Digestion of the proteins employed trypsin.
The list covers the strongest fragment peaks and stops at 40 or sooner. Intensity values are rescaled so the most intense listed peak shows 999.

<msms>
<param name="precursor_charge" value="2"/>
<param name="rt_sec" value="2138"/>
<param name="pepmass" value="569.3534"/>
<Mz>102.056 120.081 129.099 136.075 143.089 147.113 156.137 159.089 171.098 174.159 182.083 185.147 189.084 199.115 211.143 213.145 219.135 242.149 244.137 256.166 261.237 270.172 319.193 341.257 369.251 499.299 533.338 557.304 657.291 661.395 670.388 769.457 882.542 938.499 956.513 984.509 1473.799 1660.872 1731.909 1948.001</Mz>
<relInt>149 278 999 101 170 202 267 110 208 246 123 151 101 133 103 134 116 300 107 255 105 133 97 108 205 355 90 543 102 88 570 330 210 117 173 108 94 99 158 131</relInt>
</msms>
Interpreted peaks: 147.113 y1; 256.166 b3; 341.257 a4; 369.251 b4; 557.304 y7; 670.388 y8; 769.457 y9; 882.542 y10
Best hit: VGVLVLGPAGAGK (fairly confident, 90%)
Modifications: none | Chemical formula: C52H92N14O14 | Error: +0.4 ppm | Explained intensity: 30% | Bond coverage: 5 of 12 | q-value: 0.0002 | Measured neutral mass: 1136.692 Da | Residues whose order the peaks leave open: V1-V3, G7-G12